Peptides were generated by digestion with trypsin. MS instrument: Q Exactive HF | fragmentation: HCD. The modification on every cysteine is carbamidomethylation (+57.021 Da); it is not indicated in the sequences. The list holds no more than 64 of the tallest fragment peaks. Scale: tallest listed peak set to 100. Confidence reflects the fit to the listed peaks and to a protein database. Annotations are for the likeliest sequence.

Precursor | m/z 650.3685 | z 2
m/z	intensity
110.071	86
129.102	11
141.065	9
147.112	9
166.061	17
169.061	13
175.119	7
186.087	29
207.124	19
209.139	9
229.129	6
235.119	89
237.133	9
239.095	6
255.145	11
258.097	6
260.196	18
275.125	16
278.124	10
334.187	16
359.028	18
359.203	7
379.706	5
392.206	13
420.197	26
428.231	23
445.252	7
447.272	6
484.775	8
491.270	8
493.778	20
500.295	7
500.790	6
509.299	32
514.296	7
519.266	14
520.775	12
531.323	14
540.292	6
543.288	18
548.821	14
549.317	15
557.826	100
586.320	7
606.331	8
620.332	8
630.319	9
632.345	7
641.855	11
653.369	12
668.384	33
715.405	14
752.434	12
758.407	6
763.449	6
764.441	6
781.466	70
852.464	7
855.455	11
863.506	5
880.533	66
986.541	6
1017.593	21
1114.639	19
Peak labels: 147.112 y1 +K | 260.196 y2 +I | 531.323 y4 +RD | 668.384 y5 +H | 781.466 y6 +I | 880.533 y7 +V | 1017.593 y8 +H | 509.299 y8(2+) | 1114.639 y9 +P | 557.826 y9(2+) | 186.087 b2 +AN | 420.197 b4 +PH | 519.266 b5 +V | 632.345 b6 +I | 520.775 b9(2+) +HRD | 129.102 y1-18 | 514.296 y4-17 | 763.449 y6-18 | 764.441 y6-17 | 863.506 y7-17 | 500.295 y8-18(2+) | 500.790 y8-17(2+) | 548.821 y9-18(2+) | 549.317 y9-17(2+) | 606.331 y10-17(2+) | 169.061 b2-17 | 255.145 a3 | 392.206 a4 | 491.270 a5 | 641.855 prec-17(2+) | 207.124 PH-28 internal | 209.139 HV-28 internal | 235.119 PH internal | 237.133 HV internal | 334.187 PHV internal | 447.272 PHVI internal | 110.071 imm(H)
What it could be:
1. ANPHVIHRDIK (prob. 99%)
Modified residues: none | Share of listed intensity explained: 75% | Backbone bonds with an ion: 8 of 10 | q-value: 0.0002 | Measured neutral mass: 1298.722 Da | Stretches of unproven order: A1-N2, R8-D9